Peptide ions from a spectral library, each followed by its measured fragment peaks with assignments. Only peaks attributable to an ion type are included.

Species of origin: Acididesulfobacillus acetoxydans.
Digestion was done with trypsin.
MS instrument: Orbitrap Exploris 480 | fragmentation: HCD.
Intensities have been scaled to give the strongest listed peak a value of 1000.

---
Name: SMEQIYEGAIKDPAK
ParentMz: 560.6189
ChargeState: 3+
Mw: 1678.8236
data:
  101.072: 41  # immonium Q
  102.055: 82  # immonium E
  104.054: 71  # immonium M
  129.066: 94  # int. GA
  129.103: 139  # y1-H2O
  130.087: 86  # y1-NH3
  136.076: 199  # immonium Y
  147.114: 208  # y1
  169.099: 43  # int. PA
  191.086: 1000  # a2
  214.156: 124  # int. QI-CO
  218.151: 83  # y2
  219.081: 363  # b2
  240.099: 205  # int. EQ-H2O
  242.152: 43  # int. QI
  249.162: 62  # int. IY-CO
  258.110: 318  # int. EQ
  261.093: 37  # int. ME
  265.121: 45  # int. YE-CO
  277.156: 44  # int. IY
  293.116: 66  # int. YE
  315.204: 829  # y3
  348.126: 79  # b3
  350.138: 53  # int. YEG
  353.183: 125  # int. EQI-H2O
  371.194: 85  # int. EQI
  400.240: 68  # y8²⁺
  421.174: 47  # int. YEGA
  430.231: 96  # y4
  464.762: 76  # y9²⁺
  476.184: 59  # b4
  534.258: 48  # int. EQIY
  546.293: 279  # y10²⁺
  558.330: 119  # y5
  602.835: 204  # y11²⁺
  657.858: 141  # y12-H2O²⁺
  658.353: 194  # y12-NH3²⁺
  671.410: 116  # y6
  722.382: 156  # y13-H2O²⁺
  731.385: 244  # y13²⁺
  742.444: 55  # y7
  799.471: 385  # y8
  928.516: 278  # y9
  1091.579: 360  # y10
  1204.655: 138  # y11
Confidence in the match: 99%

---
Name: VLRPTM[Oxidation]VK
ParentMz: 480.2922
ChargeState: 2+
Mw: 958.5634
data:
  104.054: 37  # immonium M
  129.103: 281  # y1-H2O
  130.087: 126  # y1-NH3
  147.113: 212  # y1
  185.165: 69  # a2
  213.161: 38  # b2
  246.182: 55  # y2
  348.700: 59  # b6-H2O²⁺
  357.704: 70  # b6²⁺
  369.264: 56  # b3
  374.217: 21  # y6²⁺
  430.760: 20  # y7²⁺
  448.292: 1000  # precursor-CH4SO²⁺
  471.284: 59  # precursor-H2O²⁺
  471.776: 21  # precursor-NH3²⁺
  527.324: 32  # y5-CH4SO
  567.358: 65  # b5
  591.323: 69  # y5
  650.401: 117  # b6-CH4SO
  714.396: 157  # b6
  747.426: 43  # y6
  749.471: 130  # b7-CH4SO
  785.471: 120  # a7
  813.465: 85  # b7
  860.499: 21  # y7
Confidence in the match: 99%

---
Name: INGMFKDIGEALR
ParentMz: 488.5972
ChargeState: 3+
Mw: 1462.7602
data:
  102.056: 44  # immonium E
  104.054: 144  # immonium M
  120.081: 395  # immonium F
  143.119: 145  # int. IG-CO
  161.077: 45  # int. GM-CO
  171.114: 113  # int. IG
  172.073: 143  # int. NG
  175.121: 216  # y1
  189.072: 44  # int. GM
  200.141: 49  # a2
  211.109: 104  # b2-NH3
  228.136: 154  # b2
  276.172: 152  # int. FK
  285.158: 96  # b3
  288.204: 47  # y2
  303.114: 227  # int. NGM
  359.244: 240  # y3
  451.263: 188  # y8²⁺
  524.798: 241  # y9²⁺
  545.307: 968  # y5
  590.311: 112  # y10²⁺
  618.830: 468  # y11²⁺
  658.398: 373  # y6
  666.845: 64  # y12-H2O²⁺
  667.335: 382  # y12-NH3²⁺
  675.848: 806  # y12²⁺
  773.419: 1000  # y7
  901.514: 386  # y8
  1048.592: 259  # y9
Confidence in the match: 99%

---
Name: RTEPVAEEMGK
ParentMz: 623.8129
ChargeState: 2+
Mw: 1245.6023
data:
  102.056: 179  # immonium E
  104.053: 234  # immonium M
  129.103: 485  # y1-H2O
  130.087: 162  # y1-NH3
  147.113: 259  # y1
  186.125: 216  # y2-H2O
  204.135: 650  # y2
  335.175: 370  # y3
  387.198: 220  # b3
  392.203: 76  # b7²⁺
  446.214: 84  # y4-H2O
  464.216: 170  # y4
  555.329: 91  # a5
  583.321: 249  # b5
  615.302: 307  # precursor-NH3²⁺
  654.358: 256  # b6
  664.298: 75  # y6
  783.404: 494  # b7
  860.422: 206  # y8
  884.443: 216  # a8
  912.446: 1000  # b8
  1043.482: 433  # b9
  1100.513: 301  # b10
Confidence in the match: 99%

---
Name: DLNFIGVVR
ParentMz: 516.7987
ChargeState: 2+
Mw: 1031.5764
data:
  120.081: 542  # immonium F
  175.120: 187  # y1
  201.124: 1000  # a2
  229.119: 340  # b2
  343.166: 280  # b3
  430.279: 725  # y4
  490.239: 149  # b4
  543.365: 730  # y5
  690.432: 439  # y6
  787.447: 155  # y7-NH3
  804.480: 679  # y7
Confidence in the match: 99%